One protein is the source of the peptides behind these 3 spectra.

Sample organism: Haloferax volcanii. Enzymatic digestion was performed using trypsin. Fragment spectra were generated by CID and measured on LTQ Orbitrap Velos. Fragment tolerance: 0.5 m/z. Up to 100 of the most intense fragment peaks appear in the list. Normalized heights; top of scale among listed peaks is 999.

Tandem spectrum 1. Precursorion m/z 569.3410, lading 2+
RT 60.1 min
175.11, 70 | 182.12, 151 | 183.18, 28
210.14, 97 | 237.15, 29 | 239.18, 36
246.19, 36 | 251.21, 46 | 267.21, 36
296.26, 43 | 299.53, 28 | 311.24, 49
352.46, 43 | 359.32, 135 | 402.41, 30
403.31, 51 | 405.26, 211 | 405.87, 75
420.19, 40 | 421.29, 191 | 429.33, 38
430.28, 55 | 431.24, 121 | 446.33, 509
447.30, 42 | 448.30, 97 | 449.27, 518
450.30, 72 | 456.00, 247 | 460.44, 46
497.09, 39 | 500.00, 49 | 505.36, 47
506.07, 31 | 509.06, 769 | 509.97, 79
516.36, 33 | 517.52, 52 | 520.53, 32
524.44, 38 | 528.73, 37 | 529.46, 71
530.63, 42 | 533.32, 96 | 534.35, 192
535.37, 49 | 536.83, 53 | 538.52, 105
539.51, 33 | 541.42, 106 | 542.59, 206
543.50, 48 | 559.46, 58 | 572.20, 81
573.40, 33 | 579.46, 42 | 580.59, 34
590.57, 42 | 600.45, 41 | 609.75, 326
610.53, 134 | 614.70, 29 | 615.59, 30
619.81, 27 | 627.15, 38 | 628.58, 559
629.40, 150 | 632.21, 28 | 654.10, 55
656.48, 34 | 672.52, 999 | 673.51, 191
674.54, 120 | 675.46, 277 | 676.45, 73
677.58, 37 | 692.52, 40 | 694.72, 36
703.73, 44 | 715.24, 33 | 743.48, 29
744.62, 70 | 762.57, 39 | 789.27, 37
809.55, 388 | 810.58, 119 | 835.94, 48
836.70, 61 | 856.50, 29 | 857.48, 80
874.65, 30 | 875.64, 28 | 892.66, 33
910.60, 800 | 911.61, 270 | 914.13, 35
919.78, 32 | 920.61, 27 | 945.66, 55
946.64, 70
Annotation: 175.11 y1, 210.14 b2-H2O, 246.19 y2, 311.24 b3-H2O, 359.32 y3, 405.26 y7²⁺, 429.33 y4-NH3, 446.33 y4, 447.30 y4 iso1, 448.30 b4-H2O, 449.27 b4-NH3, 450.30 b4-NH3 iso1, 456.00 y8²⁺, 541.42 y5-H2O, 559.46 y5, 579.46 b5, 672.52 y6, 673.51 y6 iso1, 675.46 b6-NH3, 676.45 b6-NH3 iso1, 692.52 b6, 809.55 y7, 810.58 y7 iso1, 874.65 b8-H2O, 910.60 y8, 911.61 y8 iso1, 945.66 b9-H2O, 946.64 b9-NH3
Peptide candidates:
#1 QVTHLLSLAR [99%]

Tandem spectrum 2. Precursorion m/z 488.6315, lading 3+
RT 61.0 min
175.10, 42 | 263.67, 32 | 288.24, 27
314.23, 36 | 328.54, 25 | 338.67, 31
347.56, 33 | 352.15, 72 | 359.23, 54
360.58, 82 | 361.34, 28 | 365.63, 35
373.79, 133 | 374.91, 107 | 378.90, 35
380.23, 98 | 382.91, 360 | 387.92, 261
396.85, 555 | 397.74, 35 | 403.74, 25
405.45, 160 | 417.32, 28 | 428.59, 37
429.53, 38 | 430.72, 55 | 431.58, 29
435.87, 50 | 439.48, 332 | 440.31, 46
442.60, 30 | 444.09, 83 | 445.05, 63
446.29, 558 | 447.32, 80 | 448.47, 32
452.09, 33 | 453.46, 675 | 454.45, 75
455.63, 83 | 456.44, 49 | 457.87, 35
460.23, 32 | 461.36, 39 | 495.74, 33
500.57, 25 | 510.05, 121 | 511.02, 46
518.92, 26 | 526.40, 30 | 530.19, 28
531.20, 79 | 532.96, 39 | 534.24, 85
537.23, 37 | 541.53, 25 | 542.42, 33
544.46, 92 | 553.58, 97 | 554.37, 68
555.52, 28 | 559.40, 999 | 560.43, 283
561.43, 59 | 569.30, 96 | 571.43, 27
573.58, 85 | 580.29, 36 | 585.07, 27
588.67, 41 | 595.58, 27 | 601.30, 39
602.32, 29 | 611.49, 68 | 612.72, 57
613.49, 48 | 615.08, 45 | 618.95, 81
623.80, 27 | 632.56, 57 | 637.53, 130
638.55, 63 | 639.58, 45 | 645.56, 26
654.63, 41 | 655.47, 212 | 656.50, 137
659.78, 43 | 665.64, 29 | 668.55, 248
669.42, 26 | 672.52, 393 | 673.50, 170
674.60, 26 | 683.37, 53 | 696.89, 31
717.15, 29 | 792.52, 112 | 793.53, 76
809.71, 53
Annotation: 175.10 y1, 359.23 y3, 380.23 y10³⁺, 387.92 b7-H2O²⁺, 396.85 b7²⁺, 405.45 y7²⁺, 446.29 y4, 447.32 y4 iso1, 453.46 b8²⁺, 455.63 y12³⁺ or y8²⁺, 510.05 b9²⁺, 544.46 b10-H2O²⁺, 553.58 b10²⁺, 559.40 y5, 560.43 y5 iso1, 569.30 y10²⁺, 655.47 b6, 672.52 y6, 673.50 y6 iso1, 792.52 b7
Peptide candidates:
#1 VARQVTHLLSLAR [99%]

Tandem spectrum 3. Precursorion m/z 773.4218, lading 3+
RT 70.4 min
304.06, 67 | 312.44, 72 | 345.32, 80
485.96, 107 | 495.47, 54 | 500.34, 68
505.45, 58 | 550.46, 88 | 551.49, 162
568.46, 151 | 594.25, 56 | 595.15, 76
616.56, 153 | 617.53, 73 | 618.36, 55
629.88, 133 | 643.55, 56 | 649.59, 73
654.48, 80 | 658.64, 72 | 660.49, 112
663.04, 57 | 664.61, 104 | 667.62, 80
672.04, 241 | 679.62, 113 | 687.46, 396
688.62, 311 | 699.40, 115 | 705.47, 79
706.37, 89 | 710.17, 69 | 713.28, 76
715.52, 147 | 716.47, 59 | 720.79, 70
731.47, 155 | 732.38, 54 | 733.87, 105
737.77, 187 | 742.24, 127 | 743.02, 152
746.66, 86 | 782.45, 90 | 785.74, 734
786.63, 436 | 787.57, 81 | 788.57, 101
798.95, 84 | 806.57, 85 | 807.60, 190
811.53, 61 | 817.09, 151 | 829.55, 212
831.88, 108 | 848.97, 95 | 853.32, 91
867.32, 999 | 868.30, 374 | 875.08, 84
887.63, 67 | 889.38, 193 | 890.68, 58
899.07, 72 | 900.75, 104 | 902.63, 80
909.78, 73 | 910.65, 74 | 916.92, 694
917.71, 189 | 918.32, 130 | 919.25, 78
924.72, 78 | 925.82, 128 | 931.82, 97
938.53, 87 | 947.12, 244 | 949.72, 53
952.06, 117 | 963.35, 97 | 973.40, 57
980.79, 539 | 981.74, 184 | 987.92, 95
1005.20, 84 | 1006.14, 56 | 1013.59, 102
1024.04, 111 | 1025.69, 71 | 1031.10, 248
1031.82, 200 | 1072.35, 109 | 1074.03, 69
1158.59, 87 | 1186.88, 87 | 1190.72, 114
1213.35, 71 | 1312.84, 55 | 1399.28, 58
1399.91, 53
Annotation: 345.32 y3, 568.46 b6-H2O, 594.25 y12²⁺, 616.56 y6, 617.53 y6 iso1, 654.48 y20³⁺, 687.46 y7, 710.17 b15²⁺, 731.47 b7-H2O, 785.74 y17²⁺, 788.57 b8-H2O, 806.57 b8, 807.60 b17-H2O²⁺, 867.32 y18²⁺, 900.75 y9, 916.92 y19²⁺, 952.06 b20²⁺, 980.79 y20²⁺, 987.92 b21²⁺, 1031.10 y21²⁺, 1186.88 y12
Peptide candidates:
#1 GTVTQVYGPSAAGKTNVALSAAVR [99%]

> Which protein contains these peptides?
DNA repair and recombination protein RadB (radB, A0A6C0UUY7).

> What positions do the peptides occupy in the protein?
GTVTQVYGPSAAGKTNVALSAAVR (23-46), VARQVTHLLSLAR (140-152), QVTHLLSLAR (143-152).

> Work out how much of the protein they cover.
Of 229 residues, they cover 37 (16%).